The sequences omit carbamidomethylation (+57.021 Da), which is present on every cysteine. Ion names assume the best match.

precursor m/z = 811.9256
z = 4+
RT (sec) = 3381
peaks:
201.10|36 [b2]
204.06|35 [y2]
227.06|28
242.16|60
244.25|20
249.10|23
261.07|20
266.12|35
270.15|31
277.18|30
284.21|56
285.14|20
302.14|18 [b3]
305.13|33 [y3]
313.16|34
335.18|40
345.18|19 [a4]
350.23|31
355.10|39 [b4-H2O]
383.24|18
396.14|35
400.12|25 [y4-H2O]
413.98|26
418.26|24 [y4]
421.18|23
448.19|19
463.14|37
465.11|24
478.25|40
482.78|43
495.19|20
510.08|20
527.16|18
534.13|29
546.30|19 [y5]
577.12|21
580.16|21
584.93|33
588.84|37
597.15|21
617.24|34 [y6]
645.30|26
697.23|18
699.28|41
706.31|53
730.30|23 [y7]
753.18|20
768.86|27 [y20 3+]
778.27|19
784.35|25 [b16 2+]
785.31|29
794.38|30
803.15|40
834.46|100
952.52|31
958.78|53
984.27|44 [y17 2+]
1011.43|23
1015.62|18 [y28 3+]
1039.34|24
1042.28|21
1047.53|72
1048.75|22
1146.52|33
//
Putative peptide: ISTAGTTIPVSHISSNWKENMM(ox)LLAQLTGK
Confidence in the match: 0.50
Other possibilities: ISTAGTTIPVSHISSNWKENM(ox)MLLAQLTGK [0.40]
Localization is not certain.
From protein: Iron-uptake system-binding protein (feuA, P40409); Residues: 133-162; Organism: Bacillus subtilis

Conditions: Taxonomy: Bacillus subtilis subsp. subtilis NCIB 3610 = ATCC 6051 = DSM 10. The sample: strain: NCIB 3610; material: pellicle biofilm cells; time: 32 h. The peptides result from digestion with trypsin. How were the ions fragmented? By HCD. Fragments were measured at unit resolution, so match them within 0.5 m/z.